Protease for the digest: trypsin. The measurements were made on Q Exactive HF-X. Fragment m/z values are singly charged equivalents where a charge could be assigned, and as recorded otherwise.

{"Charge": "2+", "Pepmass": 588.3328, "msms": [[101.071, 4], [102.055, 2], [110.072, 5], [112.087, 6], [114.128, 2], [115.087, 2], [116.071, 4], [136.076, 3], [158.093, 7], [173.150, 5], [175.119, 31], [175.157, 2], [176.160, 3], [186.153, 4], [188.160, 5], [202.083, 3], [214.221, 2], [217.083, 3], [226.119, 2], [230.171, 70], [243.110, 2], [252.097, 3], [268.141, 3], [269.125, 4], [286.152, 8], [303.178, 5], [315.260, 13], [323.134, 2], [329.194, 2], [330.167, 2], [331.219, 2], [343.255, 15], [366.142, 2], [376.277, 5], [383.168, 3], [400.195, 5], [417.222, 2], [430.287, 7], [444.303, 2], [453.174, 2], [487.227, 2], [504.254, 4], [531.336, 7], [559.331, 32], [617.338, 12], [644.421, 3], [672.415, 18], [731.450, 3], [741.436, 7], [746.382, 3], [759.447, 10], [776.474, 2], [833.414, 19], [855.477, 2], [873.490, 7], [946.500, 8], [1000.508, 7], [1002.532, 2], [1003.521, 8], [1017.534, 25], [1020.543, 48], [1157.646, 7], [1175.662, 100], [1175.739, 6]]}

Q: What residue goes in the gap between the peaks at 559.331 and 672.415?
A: Peak-to-peak difference 113.084; matches leucine or isoleucine (L/I), residue mass 113.084.

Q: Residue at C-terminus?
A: R, arginine.

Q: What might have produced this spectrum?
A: [TMT6plex]-LSELSNQR
Confidence: secure
Other contenders: -

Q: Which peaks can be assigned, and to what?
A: {"immonium Q": 101.071, "immonium E": 102.055, "immonium R-NH3": 112.087, "y1-NH3": 158.093, "y1": 175.119, "whole tag": 230.171, "y2-NH3": 286.152, "y2": 303.178, "a1": 315.260, "internal-SEL": 330.167, "b1": 343.255, "y3-NH3": 400.195, "y3": 417.222, "b2": 430.287, "y4-NH3": 487.227, "y4": 504.254, "a3": 531.336, "b3": 559.331, "y5": 617.338, "a4": 644.421, "b4": 672.415, "a5": 731.450, "b5-H2O": 741.436, "y6": 746.382, "b5": 759.447, "y7": 833.414, "b6-H2O": 855.477, "b6": 873.490, "parent": 1175.662}